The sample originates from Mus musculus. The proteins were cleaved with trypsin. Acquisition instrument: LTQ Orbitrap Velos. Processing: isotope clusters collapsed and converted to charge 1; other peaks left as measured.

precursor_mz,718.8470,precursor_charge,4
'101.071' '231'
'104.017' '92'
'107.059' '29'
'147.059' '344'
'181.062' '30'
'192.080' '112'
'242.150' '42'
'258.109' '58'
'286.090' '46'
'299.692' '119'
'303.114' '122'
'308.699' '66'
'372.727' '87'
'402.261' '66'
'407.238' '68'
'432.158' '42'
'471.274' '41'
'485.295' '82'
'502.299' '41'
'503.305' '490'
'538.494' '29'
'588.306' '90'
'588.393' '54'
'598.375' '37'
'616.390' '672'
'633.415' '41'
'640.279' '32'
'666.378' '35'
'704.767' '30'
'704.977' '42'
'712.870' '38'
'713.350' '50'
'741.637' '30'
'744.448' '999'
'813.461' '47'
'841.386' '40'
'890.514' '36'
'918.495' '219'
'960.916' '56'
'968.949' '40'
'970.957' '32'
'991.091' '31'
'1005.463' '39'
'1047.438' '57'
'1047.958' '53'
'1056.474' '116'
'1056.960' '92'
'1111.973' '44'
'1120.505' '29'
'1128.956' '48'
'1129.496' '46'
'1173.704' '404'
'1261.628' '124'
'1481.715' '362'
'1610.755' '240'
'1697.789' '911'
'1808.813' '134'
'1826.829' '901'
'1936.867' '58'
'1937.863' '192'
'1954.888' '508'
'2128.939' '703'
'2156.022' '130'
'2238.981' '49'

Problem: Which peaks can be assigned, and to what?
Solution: 1261.63 = y9+, 1481.72 = y11+, 1610.76 = y12+, 1697.79 = y13+, 1826.83 = y14+, 1954.89 = y15+, 2128.94 = y16+, 402.26 = b2+, 503.31 = b3+, 616.39 = b4+, 744.45 = b5+, 918.50 = b6+, 1808.81 = y14-H2O+, 1936.87 = y15-H2O+, 1937.86 = y15-NH3+, 968.95 = y15-H2O++, 2238.98 = y17-H2O+, 485.30 = b3-H2O+, 598.38 = b4-H2O+, 588.39 = a4+, 242.15 = internal LQ, 258.11 = internal QE, 303.11 = internal QC[+71.0371], 432.16 = internal C[+71.0371]QE, 101.07 = imm(Q)

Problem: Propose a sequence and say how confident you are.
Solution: {"[+229.1629]-TATLQC[+71.0371]QESEGYPRPHYSWYR": "99%"}

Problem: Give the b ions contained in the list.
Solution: b2, b3, b4, b5 and b6.

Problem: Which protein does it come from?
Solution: Junctional adhesion molecule C (Jam3, Q9D8B7), residues 155 to 175.